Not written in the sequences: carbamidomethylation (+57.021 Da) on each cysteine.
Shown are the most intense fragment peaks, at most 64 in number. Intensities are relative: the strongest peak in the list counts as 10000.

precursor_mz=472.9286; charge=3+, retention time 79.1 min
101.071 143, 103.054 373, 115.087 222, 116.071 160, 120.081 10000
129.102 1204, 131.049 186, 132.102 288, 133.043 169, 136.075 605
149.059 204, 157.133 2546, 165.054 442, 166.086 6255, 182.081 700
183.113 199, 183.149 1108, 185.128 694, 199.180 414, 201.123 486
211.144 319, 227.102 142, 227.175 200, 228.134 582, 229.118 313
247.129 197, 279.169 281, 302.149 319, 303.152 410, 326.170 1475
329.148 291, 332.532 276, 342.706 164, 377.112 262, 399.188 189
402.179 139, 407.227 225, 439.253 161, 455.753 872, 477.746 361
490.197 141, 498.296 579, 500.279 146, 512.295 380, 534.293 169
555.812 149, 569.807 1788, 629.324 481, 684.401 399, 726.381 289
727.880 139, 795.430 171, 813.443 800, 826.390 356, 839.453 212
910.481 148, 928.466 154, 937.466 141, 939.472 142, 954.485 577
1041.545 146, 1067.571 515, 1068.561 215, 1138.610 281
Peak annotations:
101.071 → imm(Q)
120.081 → imm(F)
157.133 → a2
166.086 → y1
183.149 → int(PI-CO)
185.128 → b2
201.123 → int(ID-CO)
211.144 → int(PI)
227.102 → int(EP)
229.118 → int(ID)
279.169 → y2
326.170 → int(PID)
342.706 → b6^2
407.227 → b7^2
439.253 → int(PIDL)
455.753 → b8^2
500.279 → int(KKQD)
512.295 → b9^2
569.807 → b10^2
684.401 → b6
795.430 → b7-H2O
813.443 → b7
1138.610 → b10
Ranking: {"AIKKQDEPIDLF": "very strong"}
PTMs: none
Precursor error: -1.5 ppm
Share of listed intensity explained: 69%
Cleavages seen: 7 of 11
Protein match: T-complex protein 1 subunit zeta (CCT6A, P40227)
Location: 178-189
Residues the ladder does not order: A1-I2, K3-D6

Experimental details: Source species: Homo sapiens. Sarkosyl-insoluble filaments, HFIP disassembly, urea, reduction/alkylation, chymotrypsin digestion, STAGE-tip fractionation (5-60% MeCN), nanoLC C18, Q Exactive Plus, DDA top15. Sample details: material: prefrontal cortex, sarkosyl-insoluble filament extract; clinical group: FTLD-TDP type C; extract: sarkosyl-insoluble, chymotrypsin digest; fraction: 2. Protein cleavage by chymotrypsin. Spectra were recorded on Q Exactive Plus using HCD fragmentation.